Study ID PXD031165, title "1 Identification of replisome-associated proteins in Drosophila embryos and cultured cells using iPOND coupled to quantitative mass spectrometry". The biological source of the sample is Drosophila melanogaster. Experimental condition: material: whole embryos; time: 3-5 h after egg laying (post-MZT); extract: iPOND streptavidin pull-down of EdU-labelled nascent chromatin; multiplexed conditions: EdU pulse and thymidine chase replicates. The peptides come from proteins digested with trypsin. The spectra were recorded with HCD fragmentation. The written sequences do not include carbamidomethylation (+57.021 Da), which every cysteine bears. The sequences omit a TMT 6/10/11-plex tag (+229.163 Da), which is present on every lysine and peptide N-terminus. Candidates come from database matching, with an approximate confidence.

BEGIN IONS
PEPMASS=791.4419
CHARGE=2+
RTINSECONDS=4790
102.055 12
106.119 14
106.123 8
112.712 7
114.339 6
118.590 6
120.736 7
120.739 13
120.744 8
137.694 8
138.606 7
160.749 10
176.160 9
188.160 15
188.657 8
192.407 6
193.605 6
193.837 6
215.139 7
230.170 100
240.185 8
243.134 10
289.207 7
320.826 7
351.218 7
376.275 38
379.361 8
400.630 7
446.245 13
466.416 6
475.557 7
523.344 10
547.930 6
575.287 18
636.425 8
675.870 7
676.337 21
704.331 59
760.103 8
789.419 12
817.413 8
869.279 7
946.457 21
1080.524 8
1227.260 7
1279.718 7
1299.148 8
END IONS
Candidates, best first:
1. SEEEIEIFK [very strong]
Monoisotopic mass: 1580.8703 Da
Matched intensity: 55%
Cleavages seen: 7 of 8
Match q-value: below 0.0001
Protein: ATP-dependent helicase brm (brm, P25439)
Residues: 1295-1303
Neutral mass: 1580.869 Da
Stretches of unproven order: S1-E2
Peak annotations: 102.055 = immonium E | 230.170 = intact tag | 289.207 = a1+ | 376.275 = y1+ | 446.245 = b2+ | 523.344 = y2+ | 575.287 = b3+ | 636.425 = y3+ | 676.337 = a4+ | 704.331 = b4+ | 789.419 = a5+ | 817.413 = b5+ | 946.457 = b6+